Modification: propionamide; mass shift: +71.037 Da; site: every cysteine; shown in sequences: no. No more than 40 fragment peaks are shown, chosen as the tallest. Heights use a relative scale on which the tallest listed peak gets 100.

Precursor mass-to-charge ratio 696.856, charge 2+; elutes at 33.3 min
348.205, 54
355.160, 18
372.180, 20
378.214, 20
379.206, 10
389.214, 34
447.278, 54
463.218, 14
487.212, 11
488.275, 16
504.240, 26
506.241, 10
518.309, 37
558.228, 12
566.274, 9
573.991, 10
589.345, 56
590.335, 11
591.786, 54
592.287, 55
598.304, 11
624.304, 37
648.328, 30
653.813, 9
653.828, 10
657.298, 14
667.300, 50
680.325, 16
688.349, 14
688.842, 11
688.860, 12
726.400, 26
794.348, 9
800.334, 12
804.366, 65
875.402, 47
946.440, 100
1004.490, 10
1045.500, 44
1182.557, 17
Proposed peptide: PLHVAAHYDNQK, near certain, 99%
Mods: none
Molecular formula: C62H93N19O18
Monoisotopic mass: 1391.6946 Da
Explained intensity: 74%
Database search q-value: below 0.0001
Cleavage: one end was not made by the enzyme
Peak labels: 348.21: b3, 379.21: internal-HVAA, 389.21: y3, 447.28: b4, 487.21: y4-NH3, 504.24: y4, 518.31: b5, 589.35: b6, 591.79: y10(2+), 592.29: y10(2+) isotope, 648.33: y11(2+), 667.30: y5, 688.35: p-NH3(2+), 726.40: b7, 804.37: y6, 875.40: y7, 946.44: y8, 1004.49: b9, 1045.50: y9, 1182.56: y10

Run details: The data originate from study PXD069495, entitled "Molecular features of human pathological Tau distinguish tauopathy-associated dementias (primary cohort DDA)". Source organism: Homo sapiens. Recorded for this sample: material: cerebral cortex; clinical group: chronic traumatic encephalopathy; extract: sarkosyl-insoluble fraction. The proteins underwent trypsin digestion. Source instrument: timsTOF Pro.